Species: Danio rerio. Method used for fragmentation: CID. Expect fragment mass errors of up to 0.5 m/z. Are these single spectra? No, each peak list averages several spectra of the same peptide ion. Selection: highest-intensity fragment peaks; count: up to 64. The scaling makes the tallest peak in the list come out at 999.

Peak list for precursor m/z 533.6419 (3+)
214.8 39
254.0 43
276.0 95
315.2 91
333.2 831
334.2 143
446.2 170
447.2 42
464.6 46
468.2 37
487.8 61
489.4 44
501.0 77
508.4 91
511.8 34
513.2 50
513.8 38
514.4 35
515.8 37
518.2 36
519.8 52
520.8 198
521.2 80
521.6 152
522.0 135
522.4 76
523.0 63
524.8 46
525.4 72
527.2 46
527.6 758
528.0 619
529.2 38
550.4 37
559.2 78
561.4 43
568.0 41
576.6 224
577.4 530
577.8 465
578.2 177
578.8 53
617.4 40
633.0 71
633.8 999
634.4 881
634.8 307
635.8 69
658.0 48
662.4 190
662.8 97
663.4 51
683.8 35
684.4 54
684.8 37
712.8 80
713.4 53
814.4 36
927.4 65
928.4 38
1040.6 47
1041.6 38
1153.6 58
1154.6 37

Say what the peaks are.
633.8,b12++
333.2,y3
527.6,p-H2O+++
577.4,b11++
520.8,b10++
662.4,b13++
446.2,y4
276.0,y2
315.2,y3-H2O
712.8,b14++
559.2,y5
927.4,b9
1153.6,b11
1040.6,b10
447.2,y4 isotope
928.4,b9 isotope
1041.6,b10 isotope
1154.6,b11 isotope
814.4,b8

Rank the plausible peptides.
TLEGQDAVIIILGTR
Confidence: 0.99
Alternatives: none found

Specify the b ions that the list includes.
b8, b9, b10, b11, b12, b13 and b14.

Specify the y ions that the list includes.
y2, y3, y4 and y5.